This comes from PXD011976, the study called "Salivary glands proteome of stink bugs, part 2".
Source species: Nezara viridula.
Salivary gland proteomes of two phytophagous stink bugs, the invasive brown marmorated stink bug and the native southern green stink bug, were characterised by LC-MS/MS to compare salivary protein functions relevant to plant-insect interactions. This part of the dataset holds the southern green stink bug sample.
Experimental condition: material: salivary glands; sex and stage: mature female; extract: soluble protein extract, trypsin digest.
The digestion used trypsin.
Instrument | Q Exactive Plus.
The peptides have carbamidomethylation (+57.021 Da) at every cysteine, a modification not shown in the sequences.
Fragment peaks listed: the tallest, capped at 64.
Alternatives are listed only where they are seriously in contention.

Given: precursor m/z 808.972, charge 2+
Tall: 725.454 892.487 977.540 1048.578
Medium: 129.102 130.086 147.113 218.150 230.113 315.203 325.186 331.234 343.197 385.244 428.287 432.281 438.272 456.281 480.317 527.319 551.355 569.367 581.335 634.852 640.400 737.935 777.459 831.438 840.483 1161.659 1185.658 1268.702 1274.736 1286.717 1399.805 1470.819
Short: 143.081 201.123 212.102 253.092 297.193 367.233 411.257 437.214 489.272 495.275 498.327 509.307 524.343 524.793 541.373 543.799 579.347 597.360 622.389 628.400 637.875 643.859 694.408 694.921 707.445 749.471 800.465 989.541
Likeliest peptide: AASLLLAHDPPVTLAK (0.99)
Explained intensity: 92%
From protein: Protein disulfide-isomerase (NEZAVI_LOCUS3568, A0A9P0H442)
Protein positions: 66-81
Neutral mass: 1615.929 Da
Order not fixed by the main ion series: none
Peaks accounted for:
ion	m/z
y1	147.113
y2	218.150
y3	331.234
y4	432.281
y6	628.400
y7	725.454
y8	840.483
y9	977.540
y9(2+)	489.272
y10	1048.578
y10(2+)	524.793
y11	1161.659
y11(2+)	581.335
y12	1274.736
y12(2+)	637.875
y14(2+)	737.935
b2	143.081
b3	230.113
b4	343.197
b5	456.281
b6	569.367
b7	640.400
b8	777.459
b9	892.487
b10	989.541
b10(2+)	495.275
b11(2+)	543.799
b12	1185.658
b13	1286.717
b13(2+)	643.859
b14	1399.805
b15	1470.819
y1-18	129.102
y1-17	130.086
y2-17	201.123
y7-18	707.445
b3-18	212.102
b4-18	325.186
b5-18	438.272
b6-18	551.355
b7-18	622.389
b13-18	1268.702
b13-18(2+)	634.852
a4	315.203
a5	428.287
a6	541.373
a8	749.471
precursor-17(2+)	800.465
internal HD	253.092
internal ASLL	385.244
internal PVTL	411.257
internal LAHD	437.214
internal PPVTLA	579.347